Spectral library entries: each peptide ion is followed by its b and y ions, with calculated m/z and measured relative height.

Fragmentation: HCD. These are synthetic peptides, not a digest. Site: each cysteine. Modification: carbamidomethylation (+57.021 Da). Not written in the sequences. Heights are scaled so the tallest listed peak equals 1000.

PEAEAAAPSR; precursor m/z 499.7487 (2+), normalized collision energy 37
{175.12, 151} = y1
{227.10, 643} = b2
{262.15, 16} = y2
{298.14, 251} = b3
{359.20, 178} = y3
{427.18, 76} = b4
{430.24, 147} = y4
{498.22, 19} = b5
{501.28, 332} = y5
{572.32, 574} = y6
{701.36, 324} = y7
{772.39, 1000} = y8
{901.44, 555} = y9

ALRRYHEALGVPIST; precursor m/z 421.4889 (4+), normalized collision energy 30
{120.07, 211} = y1
{185.13, 10} = b2
{207.10, 112} = y2
{309.50, 34} = b7+++
{333.18, 30} = b8+++
{389.88, 27} = b10+++
{399.23, 81} = b6++
{417.23, 7} = y4
{463.75, 143} = b7++
{499.27, 192} = b8++
{500.28, 24} = y13+++
{512.28, 14} = y10++
{555.81, 48} = b9++
{584.32, 1000} = b10++
{633.86, 797} = b11++
{682.38, 22} = b12++
{738.93, 17} = b13++

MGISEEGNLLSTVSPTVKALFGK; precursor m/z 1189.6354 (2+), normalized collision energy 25
{204.13, 96} = y2
{351.20, 441} = y3
{464.29, 83} = y4
{535.32, 202} = y5
{647.27, 188} = b6
{663.42, 157} = y6
{818.33, 163} = b8
{931.03, 220} = y18++
{931.42, 420} = b9
{960.59, 440} = y9
{995.55, 115} = y19++
{1039.06, 449} = y20++
{1044.50, 443} = b10
{1047.62, 1000} = y10
{1088.07, 119} = b21++
{1095.60, 86} = y21++
{1124.12, 73} = y22++
{1131.54, 153} = b11
{1146.69, 349} = y11
{1247.74, 381} = y12
{1331.65, 136} = b13
{1334.77, 966} = y13
{1418.68, 194} = b14
{1447.85, 538} = y14
{1560.94, 185} = y15
{1674.98, 121} = y16
{1732.00, 214} = y17
{1843.95, 85} = b18
{1914.98, 96} = b19

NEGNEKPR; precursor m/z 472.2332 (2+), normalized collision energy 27
{175.12, 47} = y1
{244.09, 385} = b2
{272.17, 391} = y2
{301.11, 66} = b3
{322.18, 24} = y5++
{350.69, 462} = y6++
{400.27, 167} = y3
{415.16, 33} = b4
{415.21, 373} = y7++
{529.31, 125} = y4
{544.20, 69} = b5
{643.35, 140} = y5
{672.29, 27} = b6
{700.37, 1000} = y6
{769.35, 10} = b7
{829.42, 66} = y7

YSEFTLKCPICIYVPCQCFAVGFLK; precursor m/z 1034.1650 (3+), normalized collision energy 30
{147.11, 77} = y1
{260.20, 94} = y2
{380.15, 52} = b3
{464.29, 158} = y4
{563.36, 92} = y5
{620.31, 44} = b10++
{628.26, 33} = b5
{634.39, 80} = y6
{663.82, 482} = y11++
{700.32, 90} = b11++
{713.35, 60} = y12++
{741.35, 70} = b6
{756.86, 56} = b12++
{869.44, 45} = b7
{941.49, 92} = y8
{1029.47, 135} = b8
{1069.55, 72} = y9
{1239.61, 90} = b10
{1326.63, 1000} = y11
{1399.64, 77} = b11
{1425.70, 130} = y23++
{1425.70, 130} = y12
{1512.72, 46} = b12

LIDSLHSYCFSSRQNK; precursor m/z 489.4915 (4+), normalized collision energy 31
{147.11, 183} = y1
{227.18, 150} = b2
{261.16, 72} = y2
{360.19, 25} = y6++
{433.73, 55} = y7++
{471.88, 327} = y11+++
{509.58, 87} = y12+++
{513.74, 131} = y8++
{538.59, 202} = y13+++
{576.93, 1000} = y14+++
{595.27, 125} = y9++
{614.62, 327} = y15+++
{632.35, 157} = y5
{638.79, 577} = y10++
{707.32, 668} = y11++
{719.38, 290} = y6
{763.86, 79} = y12++
{807.38, 187} = y13++
{864.89, 267} = y14++
{866.45, 182} = y7
{1026.48, 77} = y8
{1189.54, 25} = y9
{1276.57, 71} = y10

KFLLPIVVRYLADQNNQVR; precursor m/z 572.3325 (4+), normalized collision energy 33
{175.12, 516} = y1
{201.63, 5} = y3++
{251.67, 6} = b4++
{258.65, 34} = y4++
{274.19, 367} = y2
{276.17, 83} = b2
{300.20, 141} = b5++
{315.67, 29} = y5++
{356.24, 17} = b9+++
{356.74, 12} = b6++
{379.70, 43} = y6++
{389.25, 183} = b3
{402.25, 425} = y3
{406.28, 21} = b7++
{410.60, 12} = b10+++
{502.34, 1000} = b4
{516.29, 589} = y4
{533.86, 111} = b9++
{591.01, 12} = b15+++
{595.66, 11} = y15+++
{599.39, 281} = b5
{615.39, 219} = b10++
{629.03, 13} = b16+++
{630.33, 568} = y5
{671.93, 239} = b11++
{688.86, 21} = y11++
{707.45, 199} = b12++
{712.48, 285} = b6
{738.39, 150} = y12++
{758.39, 65} = y6
{764.97, 281} = b13++
{787.92, 204} = y13++
{811.54, 44} = b7
{829.00, 77} = b14++
{844.47, 41} = y14++
{873.42, 37} = y7
{886.02, 34} = b15++
{892.99, 29} = y15++